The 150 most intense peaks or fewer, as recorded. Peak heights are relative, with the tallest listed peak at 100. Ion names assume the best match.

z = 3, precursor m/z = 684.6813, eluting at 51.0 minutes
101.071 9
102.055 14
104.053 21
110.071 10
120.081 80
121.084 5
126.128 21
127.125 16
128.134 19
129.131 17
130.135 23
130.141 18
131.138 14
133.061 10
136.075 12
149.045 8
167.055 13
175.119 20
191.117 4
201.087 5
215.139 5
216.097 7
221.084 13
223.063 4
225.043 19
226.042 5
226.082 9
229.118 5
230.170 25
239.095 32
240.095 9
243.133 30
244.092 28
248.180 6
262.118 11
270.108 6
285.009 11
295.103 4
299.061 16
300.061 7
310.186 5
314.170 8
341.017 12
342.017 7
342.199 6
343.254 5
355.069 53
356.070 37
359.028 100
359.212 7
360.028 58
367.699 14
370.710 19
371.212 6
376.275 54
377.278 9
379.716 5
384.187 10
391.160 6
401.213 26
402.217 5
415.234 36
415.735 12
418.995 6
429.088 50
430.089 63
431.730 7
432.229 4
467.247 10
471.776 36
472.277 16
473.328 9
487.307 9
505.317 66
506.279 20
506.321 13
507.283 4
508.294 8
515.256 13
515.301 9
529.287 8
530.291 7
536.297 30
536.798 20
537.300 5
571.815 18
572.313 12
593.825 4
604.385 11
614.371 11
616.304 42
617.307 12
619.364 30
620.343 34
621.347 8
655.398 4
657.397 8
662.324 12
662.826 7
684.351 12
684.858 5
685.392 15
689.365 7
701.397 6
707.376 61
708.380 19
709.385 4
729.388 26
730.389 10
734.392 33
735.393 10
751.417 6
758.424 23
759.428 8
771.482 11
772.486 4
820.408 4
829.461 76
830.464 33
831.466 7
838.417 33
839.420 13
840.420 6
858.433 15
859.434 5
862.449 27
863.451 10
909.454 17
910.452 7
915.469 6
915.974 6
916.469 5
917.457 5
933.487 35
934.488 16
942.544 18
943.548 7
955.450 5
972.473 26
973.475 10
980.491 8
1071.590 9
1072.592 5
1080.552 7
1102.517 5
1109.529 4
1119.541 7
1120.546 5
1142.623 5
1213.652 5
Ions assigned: [(120.081, "immonium F"), (616.304, "y5"), (933.487, "b6"), (734.392, "b4"), (619.364, "b3"), (862.449, "b5"), (972.473, "y8"), (729.388, "y6"), (401.213, "y3"), (230.170, "whole tag"), (130.135, "tag reporter"), (126.128, "tag reporter"), (175.119, "y1"), (506.279, "b2"), (128.134, "tag reporter"), (130.141, "tag reporter"), (129.131, "tag reporter"), (127.125, "tag reporter"), (934.488, "b6 13C"), (858.433, "y7"), (102.055, "immonium E"), (131.138, "tag reporter"), (515.256, "y4"), (617.307, "y5 13C"), (863.451, "b5 13C"), (735.393, "b4 13C"), (973.475, "y8 13C"), (730.389, "y6 13C"), (384.187, "y3-NH3"), (101.071, "immonium Q"), (1080.552, "b7"), (1119.541, "y9"), (359.212, "b1"), (391.160, "int(FNE)"), (915.469, "b6-H2O"), (916.469, "b6-H2O 13C"), (859.434, "y7 13C"), (121.084, "immonium F 13C"), (955.450, "y8-NH3"), (1102.517, "y9-NH3"), (1120.546, "y9 13C"), (402.217, "y3 13C"), (507.283, "b2 13C")]
Shortlist:
- (+229.16)-EFIDQAFNEITNPER: 99%
Mods: a TMT 6/10/11-plex tag on the N-terminus; Elemental formula: C88[13C]4H139N22[15N]O30; Precursor mass error: +2.8 ppm; Intensity explained: 30%; Cleavages seen: 13 of 14; From protein: Methyl-accepting chemotaxis protein (E8L03_18995, A0ABX6NKY2); Location: 87-101; Precursor neutral mass: 2051.022 Da; Order taken from the database: P13-E14

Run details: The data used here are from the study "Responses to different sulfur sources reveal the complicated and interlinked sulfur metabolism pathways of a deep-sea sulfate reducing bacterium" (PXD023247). organism=Oceanidesulfovibrio marinus. Experimental condition: run type: fraction series; strain: CS1; material: cells. The protease used was trypsin. These are HCD spectra acquired on Q Exactive Plus.